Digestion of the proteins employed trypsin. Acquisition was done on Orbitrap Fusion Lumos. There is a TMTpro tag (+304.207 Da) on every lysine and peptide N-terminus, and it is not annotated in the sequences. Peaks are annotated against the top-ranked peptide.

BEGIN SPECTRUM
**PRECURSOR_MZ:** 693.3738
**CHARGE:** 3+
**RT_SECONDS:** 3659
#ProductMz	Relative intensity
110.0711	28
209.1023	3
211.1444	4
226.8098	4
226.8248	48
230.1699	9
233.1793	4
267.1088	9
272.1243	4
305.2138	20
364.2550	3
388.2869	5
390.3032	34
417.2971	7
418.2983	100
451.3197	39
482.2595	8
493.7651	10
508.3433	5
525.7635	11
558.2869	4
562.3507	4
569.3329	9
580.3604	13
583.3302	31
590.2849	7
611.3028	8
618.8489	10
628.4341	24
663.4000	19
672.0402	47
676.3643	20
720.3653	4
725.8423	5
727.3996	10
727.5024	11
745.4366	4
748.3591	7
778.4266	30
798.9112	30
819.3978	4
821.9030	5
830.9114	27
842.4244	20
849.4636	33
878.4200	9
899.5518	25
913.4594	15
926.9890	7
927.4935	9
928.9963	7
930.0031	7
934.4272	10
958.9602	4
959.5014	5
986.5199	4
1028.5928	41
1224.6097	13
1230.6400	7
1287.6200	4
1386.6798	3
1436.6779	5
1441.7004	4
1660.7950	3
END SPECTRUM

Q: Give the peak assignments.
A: 451.3197: y1+ +K | 580.3604: y2+ +E | 727.3996: y3+ +M[Oxidation] | 842.4244: y4+ +D | 913.4594: y5+ +A | 525.7635: y6++ +H | 590.2849: y7++ +E | 725.8423: y10++ +VGD | 830.9114: y12++ +PI | 418.2983: b1+ +I | 628.4341: b3+ +PI | 727.5024: b4+ +V | 899.5518: b6+ +GD | 1028.5928: b7+ +E | 583.3302: b8++ +H | 618.8489: b9++ +A | 676.3643: b10++ +D | 562.3507: y2-H2O+ | 663.4000: y3-CH4SO+ | 778.4266: y4-CH4SO+ | 849.4636: y5-CH4SO+ | 986.5199: y6-CH4SO+ | 493.7651: y6-CH4SO++ | 558.2869: y7-CH4SO++ | 1287.6200: y9-CH4SO+ | 1386.6798: y10-CH4SO+ | 798.9112: y12-CH4SO++ | 821.9030: y12-H2O++ | 390.3032: a1+ | 672.0402: p-CH4SO+++ | 209.1023: int. HA | 211.1444: int. PI | 267.1088: int. EH | 272.1243: int. VGD | 482.2595: int. PIVGD | 611.3028: int. PIVGDE | 110.0711: imm H | 305.2138: intact tag

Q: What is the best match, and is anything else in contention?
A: IPIVGDEHADM[Oxidation]EK
Conf.: 99%
Next best: n/a

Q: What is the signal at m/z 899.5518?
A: That's b6+ at m/z 899.5518, in other words the first 6 residues (IPIVGD), charge 1+.

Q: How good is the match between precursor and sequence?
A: The mass error is -0.7 ppm, as the calculated m/z is 693.3743.